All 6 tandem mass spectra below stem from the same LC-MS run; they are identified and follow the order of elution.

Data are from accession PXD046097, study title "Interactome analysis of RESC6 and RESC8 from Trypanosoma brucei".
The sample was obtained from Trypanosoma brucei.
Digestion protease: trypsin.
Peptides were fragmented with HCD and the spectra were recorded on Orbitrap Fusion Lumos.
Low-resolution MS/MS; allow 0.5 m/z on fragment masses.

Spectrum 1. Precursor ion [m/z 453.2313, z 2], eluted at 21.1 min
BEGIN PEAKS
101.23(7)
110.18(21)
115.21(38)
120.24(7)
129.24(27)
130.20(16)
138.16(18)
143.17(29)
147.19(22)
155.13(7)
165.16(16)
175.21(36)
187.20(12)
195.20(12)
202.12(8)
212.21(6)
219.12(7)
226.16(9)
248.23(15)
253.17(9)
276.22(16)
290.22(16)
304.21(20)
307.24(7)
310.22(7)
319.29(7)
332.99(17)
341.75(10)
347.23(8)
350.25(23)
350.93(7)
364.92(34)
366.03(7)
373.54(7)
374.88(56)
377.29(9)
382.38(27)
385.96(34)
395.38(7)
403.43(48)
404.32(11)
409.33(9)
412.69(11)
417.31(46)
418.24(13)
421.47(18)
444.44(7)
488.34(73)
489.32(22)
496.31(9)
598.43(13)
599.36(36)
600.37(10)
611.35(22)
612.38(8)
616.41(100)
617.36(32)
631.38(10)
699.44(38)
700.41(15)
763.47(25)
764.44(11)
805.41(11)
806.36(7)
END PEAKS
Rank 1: AAM(ox)QALER
Match confidence: very high, 99%
Other contenders: -
Elemental formula: C36H64N12O13S
Calculated mass: 904.4437 Da
Protein match: Acetyl-CoA carboxylase, putative (Tb08.10K10.720, Q57YR7)
Species: Trypanosoma brucei
Fragment assignments:
BEGIN PEAKS
101.23(7) (none)
110.18(21) (none)
115.21(38) (a(2))
120.24(7) (none)
129.24(27) (none)
130.20(16) (none)
138.16(18) (none)
143.17(29) (b(2))
147.19(22) (none)
155.13(7) (none)
165.16(16) (none)
175.21(36) (y(1))
187.20(12) (none)
195.20(12) (none)
202.12(8) (none)
212.21(6) (none)
219.12(7) (none)
226.16(9) (none)
248.23(15) (none)
253.17(9) (none)
276.22(16) (none)
290.22(16) (b(3))
304.21(20) (y(2))
307.24(7) (none)
310.22(7) (none)
319.29(7) (none)
332.99(17) (none)
341.75(10) (none)
347.23(8) (none)
350.25(23) (none)
350.93(7) (none)
364.92(34) (none)
366.03(7) (none)
373.54(7) (none)
374.88(56) (none)
377.29(9) (none)
382.38(27) (y(6)++)
385.96(34) (none)
395.38(7) (none)
403.43(48) (none)
404.32(11) (none)
409.33(9) (none)
412.69(11) (none)
417.31(46) (y(3))
418.24(13) (none)
421.47(18) (none)
444.44(7) (precursor-H2O++)
488.34(73) (y(4))
489.32(22) (none)
496.31(9) (none)
598.43(13) (y(5)-H2O)
599.36(36) (none)
600.37(10) (none)
611.35(22) (none)
612.38(8) (none)
616.41(100) (y(5))
617.36(32) (y(5) isotope)
631.38(10) (none)
699.44(38) (none)
700.41(15) (none)
763.47(25) (y(6))
764.44(11) (y(6) isotope)
805.41(11) (none)
806.36(7) (none)
END PEAKS

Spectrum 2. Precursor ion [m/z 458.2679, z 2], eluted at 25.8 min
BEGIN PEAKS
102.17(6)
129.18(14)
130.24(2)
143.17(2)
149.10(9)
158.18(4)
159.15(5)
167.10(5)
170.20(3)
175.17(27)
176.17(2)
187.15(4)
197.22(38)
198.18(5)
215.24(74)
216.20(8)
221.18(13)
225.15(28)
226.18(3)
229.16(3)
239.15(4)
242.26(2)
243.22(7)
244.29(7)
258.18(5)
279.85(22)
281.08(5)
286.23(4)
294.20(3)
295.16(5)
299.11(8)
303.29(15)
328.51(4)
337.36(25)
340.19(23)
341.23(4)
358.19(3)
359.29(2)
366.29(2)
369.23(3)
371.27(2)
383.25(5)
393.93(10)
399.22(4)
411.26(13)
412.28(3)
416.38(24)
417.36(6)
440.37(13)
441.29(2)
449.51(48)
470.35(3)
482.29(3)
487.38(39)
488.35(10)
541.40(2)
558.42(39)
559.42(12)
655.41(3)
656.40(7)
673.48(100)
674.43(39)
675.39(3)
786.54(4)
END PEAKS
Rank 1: EIDAALKR
Match confidence: very high, 99%
Other contenders: -
Elemental formula: C39H70N12O13
Calculated mass: 914.5185 Da
Fragment assignments:
BEGIN PEAKS
102.17(6) (a(1))
129.18(14) (none)
130.24(2) (none)
143.17(2) (none)
149.10(9) (none)
158.18(4) (y(1)-NH3)
159.15(5) (none)
167.10(5) (none)
170.20(3) (none)
175.17(27) (y(1))
176.17(2) (none)
187.15(4) (none)
197.22(38) (none)
198.18(5) (none)
215.24(74) (a(2))
216.20(8) (none)
221.18(13) (none)
225.15(28) (b(2)-H2O)
226.18(3) (none)
229.16(3) (none)
239.15(4) (none)
242.26(2) (none)
243.22(7) (b(2))
244.29(7) (none)
258.18(5) (none)
279.85(22) (y(5)++)
281.08(5) (none)
286.23(4) (y(2)-NH3)
294.20(3) (none)
295.16(5) (none)
299.11(8) (none)
303.29(15) (y(2))
328.51(4) (none)
337.36(25) (y(6)++)
340.19(23) (b(3)-H2O)
341.23(4) (none)
358.19(3) (b(3))
359.29(2) (none)
366.29(2) (none)
369.23(3) (none)
371.27(2) (none)
383.25(5) (none)
393.93(10) (y(7)++)
399.22(4) (none)
411.26(13) (b(4)-H2O)
412.28(3) (b(4)-H2O isotope)
416.38(24) (y(3))
417.36(6) (y(3) isotope)
440.37(13) (none)
441.29(2) (none)
449.51(48) (precursor-H2O++)
470.35(3) (y(4)-NH3)
482.29(3) (b(5)-H2O)
487.38(39) (y(4))
488.35(10) (y(4) isotope)
541.40(2) (y(5)-NH3)
558.42(39) (y(5))
559.42(12) (y(5) isotope)
655.41(3) (y(6)-H2O)
656.40(7) (y(6)-NH3)
673.48(100) (y(6))
674.43(39) (y(6) isotope)
675.39(3) (none)
786.54(4) (y(7))
END PEAKS

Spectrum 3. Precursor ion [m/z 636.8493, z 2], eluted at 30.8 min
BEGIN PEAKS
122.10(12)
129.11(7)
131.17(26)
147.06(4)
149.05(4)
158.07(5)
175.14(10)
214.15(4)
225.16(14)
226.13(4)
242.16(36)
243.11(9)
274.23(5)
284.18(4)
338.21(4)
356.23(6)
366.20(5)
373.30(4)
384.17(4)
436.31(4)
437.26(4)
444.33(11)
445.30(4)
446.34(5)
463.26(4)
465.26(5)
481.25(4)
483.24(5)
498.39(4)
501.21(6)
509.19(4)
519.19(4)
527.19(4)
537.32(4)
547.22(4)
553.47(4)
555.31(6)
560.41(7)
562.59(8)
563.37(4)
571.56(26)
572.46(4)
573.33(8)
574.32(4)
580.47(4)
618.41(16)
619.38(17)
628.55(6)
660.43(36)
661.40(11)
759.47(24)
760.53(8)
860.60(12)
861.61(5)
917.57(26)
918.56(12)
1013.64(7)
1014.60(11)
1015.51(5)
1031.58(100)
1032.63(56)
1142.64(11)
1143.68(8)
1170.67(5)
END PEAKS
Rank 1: IQNGTVSEAVVR
Match confidence: very high, 99%
Other contenders: -
Elemental formula: C53H93N17O19
Calculated mass: 1271.6834 Da
Protein match: Fructose-bisphosphate aldolase, glycosomal (ALD, P07752)
Species: Trypanosoma brucei
Fragment assignments:
BEGIN PEAKS
122.10(12) (none)
129.11(7) (none)
131.17(26) (none)
147.06(4) (none)
149.05(4) (none)
158.07(5) (y(1)-NH3)
175.14(10) (y(1))
214.15(4) (a(2))
225.16(14) (b(2)-NH3)
226.13(4) (none)
242.16(36) (b(2))
243.11(9) (none)
274.23(5) (y(2))
284.18(4) (none)
338.21(4) (b(3)-H2O)
356.23(6) (none)
366.20(5) (none)
373.30(4) (y(3))
384.17(4) (none)
436.31(4) (none)
437.26(4) (none)
444.33(11) (y(4))
445.30(4) (y(4) isotope)
446.34(5) (none)
463.26(4) (none)
465.26(5) (none)
481.25(4) (none)
483.24(5) (none)
498.39(4) (none)
501.21(6) (none)
509.19(4) (none)
519.19(4) (none)
527.19(4) (none)
537.32(4) (none)
547.22(4) (none)
553.47(4) (none)
555.31(6) (y(5)-H2O)
560.41(7) (none)
562.59(8) (none)
563.37(4) (none)
571.56(26) (y(11)-H2O++)
572.46(4) (none)
573.33(8) (y(5))
574.32(4) (none)
580.47(4) (y(11)++)
618.41(16) (none)
619.38(17) (none)
628.55(6) (none)
660.43(36) (y(6))
661.40(11) (y(6) isotope)
759.47(24) (y(7))
760.53(8) (y(7) isotope)
860.60(12) (y(8))
861.61(5) (y(8) isotope)
917.57(26) (y(9))
918.56(12) (y(9) isotope)
1013.64(7) (y(10)-H2O)
1014.60(11) (y(10)-NH3)
1015.51(5) (y(10)-NH3 isotope)
1031.58(100) (y(10))
1032.63(56) (y(10) isotope)
1142.64(11) (y(11)-NH3)
1143.68(8) (y(11)-NH3 isotope)
1170.67(5) (none)
END PEAKS

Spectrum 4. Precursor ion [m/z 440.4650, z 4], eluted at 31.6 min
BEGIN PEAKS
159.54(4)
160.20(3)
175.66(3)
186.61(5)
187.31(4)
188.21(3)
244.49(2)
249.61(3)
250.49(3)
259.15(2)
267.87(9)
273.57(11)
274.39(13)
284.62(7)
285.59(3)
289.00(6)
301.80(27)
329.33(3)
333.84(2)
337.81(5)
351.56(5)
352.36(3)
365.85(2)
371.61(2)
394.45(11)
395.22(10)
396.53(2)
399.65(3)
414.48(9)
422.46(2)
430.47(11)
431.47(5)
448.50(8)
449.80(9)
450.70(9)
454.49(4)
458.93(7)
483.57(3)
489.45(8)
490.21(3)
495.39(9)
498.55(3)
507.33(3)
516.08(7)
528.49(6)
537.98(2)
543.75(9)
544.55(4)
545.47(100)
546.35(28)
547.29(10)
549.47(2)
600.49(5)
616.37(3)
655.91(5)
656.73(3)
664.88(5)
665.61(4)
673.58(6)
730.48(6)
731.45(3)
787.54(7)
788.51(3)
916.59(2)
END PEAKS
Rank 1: IYHEWNEGGKPC(cam)LR
Match confidence: very high, 99%
Other contenders: -
Elemental formula: C78H115N23O22S
Calculated mass: 1757.8308 Da
Protein match: Acetyl-CoA carboxylase, putative (Tb08.10K10.720, Q57YR7)
Species: Trypanosoma brucei
Fragment assignments:
BEGIN PEAKS
159.54(4) (none)
160.20(3) (none)
175.66(3) (none)
186.61(5) (none)
187.31(4) (none)
188.21(3) (none)
244.49(2) (none)
249.61(3) (none)
250.49(3) (none)
259.15(2) (none)
267.87(9) (none)
273.57(11) (y(4)++)
274.39(13) (none)
284.62(7) (none)
285.59(3) (none)
289.00(6) (none)
301.80(27) (none)
329.33(3) (none)
333.84(2) (none)
337.81(5) (none)
351.56(5) (none)
352.36(3) (none)
365.85(2) (none)
371.61(2) (none)
394.45(11) (y(7)++)
395.22(10) (none)
396.53(2) (none)
399.65(3) (none)
414.48(9) (b(3))
422.46(2) (none)
430.47(11) (y(3)-H2O)
431.47(5) (none)
448.50(8) (y(3))
449.80(9) (none)
450.70(9) (none)
454.49(4) (none)
458.93(7) (y(8)++)
483.57(3) (none)
489.45(8) (none)
490.21(3) (none)
495.39(9) (y(12)+++)
498.55(3) (none)
507.33(3) (none)
516.08(7) (none)
528.49(6) (none)
537.98(2) (none)
543.75(9) (none)
544.55(4) (none)
545.47(100) (y(4))
546.35(28) (y(4) isotope)
547.29(10) (none)
549.47(2) (none)
600.49(5) (none)
616.37(3) (none)
655.91(5) (none)
656.73(3) (none)
664.88(5) (none)
665.61(4) (none)
673.58(6) (none)
730.48(6) (y(6))
731.45(3) (y(6) isotope)
787.54(7) (y(7))
788.51(3) (y(7) isotope)
916.59(2) (y(8))
END PEAKS

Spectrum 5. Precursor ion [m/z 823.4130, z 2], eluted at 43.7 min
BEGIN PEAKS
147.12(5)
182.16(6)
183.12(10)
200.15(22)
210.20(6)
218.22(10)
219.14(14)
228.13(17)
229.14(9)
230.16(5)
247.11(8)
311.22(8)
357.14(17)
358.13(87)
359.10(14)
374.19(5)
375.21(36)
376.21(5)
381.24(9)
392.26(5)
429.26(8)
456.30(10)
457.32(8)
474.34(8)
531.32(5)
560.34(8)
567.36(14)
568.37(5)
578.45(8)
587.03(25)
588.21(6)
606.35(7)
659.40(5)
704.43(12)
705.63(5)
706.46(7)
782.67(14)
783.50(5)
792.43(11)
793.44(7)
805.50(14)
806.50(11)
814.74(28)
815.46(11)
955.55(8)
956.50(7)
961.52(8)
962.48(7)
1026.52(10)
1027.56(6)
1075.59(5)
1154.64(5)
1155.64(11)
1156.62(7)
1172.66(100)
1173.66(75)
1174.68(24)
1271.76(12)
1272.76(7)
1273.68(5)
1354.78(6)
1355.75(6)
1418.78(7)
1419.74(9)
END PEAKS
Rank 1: QVM(ox)VPNGVTHWYAK
Match confidence: very high, 99%
Other contenders: -
Elemental formula: C75H112N20O20S
Calculated mass: 1644.8082 Da
Protein match: Acetyl-CoA carboxylase, putative (Tb08.10K10.720, Q57YR7)
Species: Trypanosoma brucei
Fragment assignments:
BEGIN PEAKS
147.12(5) (y(1))
182.16(6) (none)
183.12(10) (none)
200.15(22) (a(2) or y(2)-H2O)
210.20(6) (b(2)-H2O)
218.22(10) (y(2))
219.14(14) (none)
228.13(17) (b(2))
229.14(9) (none)
230.16(5) (none)
247.11(8) (none)
311.22(8) (none)
357.14(17) (b(3)-H2O)
358.13(87) (b(3)-NH3)
359.10(14) (b(3)-NH3 isotope)
374.19(5) (none)
375.21(36) (b(3))
376.21(5) (b(3) isotope)
381.24(9) (y(3))
392.26(5) (none)
429.26(8) (none)
456.30(10) (b(4)-H2O)
457.32(8) (none)
474.34(8) (b(4))
531.32(5) (none)
560.34(8) (none)
567.36(14) (y(4))
568.37(5) (y(4) isotope)
578.45(8) (none)
587.03(25) (y(10)++)
588.21(6) (none)
606.35(7) (none)
659.40(5) (none)
704.43(12) (y(5))
705.63(5) (y(5) isotope)
706.46(7) (none)
782.67(14) (none)
783.50(5) (none)
792.43(11) (none)
793.44(7) (none)
805.50(14) (y(6))
806.50(11) (none)
814.74(28) (precursor-H2O++)
815.46(11) (none)
955.55(8) (none)
956.50(7) (none)
961.52(8) (y(8))
962.48(7) (none)
1026.52(10) (none)
1027.56(6) (none)
1075.59(5) (y(9))
1154.64(5) (y(10)-H2O)
1155.64(11) (y(10)-NH3)
1156.62(7) (y(10)-NH3 isotope)
1172.66(100) (y(10))
1173.66(75) (y(10) isotope)
1174.68(24) (none)
1271.76(12) (y(11))
1272.76(7) (y(11) isotope)
1273.68(5) (none)
1354.78(6) (none)
1355.75(6) (none)
1418.78(7) (y(12))
1419.74(9) (none)
END PEAKS

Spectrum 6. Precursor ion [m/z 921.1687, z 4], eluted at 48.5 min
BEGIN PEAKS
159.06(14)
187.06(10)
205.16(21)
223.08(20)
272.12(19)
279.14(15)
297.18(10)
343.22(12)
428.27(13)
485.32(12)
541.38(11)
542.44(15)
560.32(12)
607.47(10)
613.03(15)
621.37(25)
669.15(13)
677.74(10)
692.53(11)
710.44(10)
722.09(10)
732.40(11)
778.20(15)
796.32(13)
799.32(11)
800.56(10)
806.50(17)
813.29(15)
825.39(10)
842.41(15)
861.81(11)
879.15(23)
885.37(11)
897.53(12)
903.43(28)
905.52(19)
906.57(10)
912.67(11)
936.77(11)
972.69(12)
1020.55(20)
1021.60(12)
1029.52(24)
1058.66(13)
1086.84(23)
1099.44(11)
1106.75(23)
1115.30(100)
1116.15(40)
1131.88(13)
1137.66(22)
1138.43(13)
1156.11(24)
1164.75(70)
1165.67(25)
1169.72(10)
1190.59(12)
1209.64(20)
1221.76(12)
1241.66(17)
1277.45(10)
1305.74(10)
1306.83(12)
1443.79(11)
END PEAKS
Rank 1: SANPQEKNENELVGDNADNEAHDAVDVNYWAPR
Match confidence: very high, 99%
Other contenders: -
Elemental formula: C154H229N47O59
Calculated mass: 3680.6364 Da
Protein match: Aquaglyceroporin-1 (AQP1, Q6ZXT4)
Species: Trypanosoma brucei
Fragment assignments:
BEGIN PEAKS
159.06(14) (none)
187.06(10) (none)
205.16(21) (none)
223.08(20) (none)
272.12(19) (y(2))
279.14(15) (none)
297.18(10) (none)
343.22(12) (y(3))
428.27(13) (none)
485.32(12) (none)
541.38(11) (none)
542.44(15) (none)
560.32(12) (y(9)++)
607.47(10) (none)
613.03(15) (none)
621.37(25) (b(11)++)
669.15(13) (none)
677.74(10) (none)
692.53(11) (y(5))
710.44(10) (none)
722.09(10) (y(12)++)
732.40(11) (none)
778.20(15) (none)
796.32(13) (none)
799.32(11) (none)
800.56(10) (none)
806.50(17) (y(6))
813.29(15) (none)
825.39(10) (none)
842.41(15) (none)
861.81(11) (none)
879.15(23) (y(15)++)
885.37(11) (none)
897.53(12) (none)
903.43(28) (none)
905.52(19) (y(7))
906.57(10) (y(7) isotope)
912.67(11) (none)
936.77(11) (y(16)++)
972.69(12) (none)
1020.55(20) (y(8) or b(19)++)
1021.60(12) (none)
1029.52(24) (none)
1058.66(13) (none)
1086.84(23) (y(19)++)
1099.44(11) (none)
1106.75(23) (none)
1115.30(100) (y(20)++)
1116.15(40) (none)
1131.88(13) (none)
1137.66(22) (b(31)+++ or y(30)+++)
1138.43(13) (none)
1156.11(24) (none)
1164.75(70) (y(21)++)
1165.67(25) (none)
1169.72(10) (none)
1190.59(12) (y(10))
1209.64(20) (none)
1221.76(12) (none)
1241.66(17) (b(11))
1277.45(10) (none)
1305.74(10) (y(11))
1306.83(12) (none)
1443.79(11) (none)
END PEAKS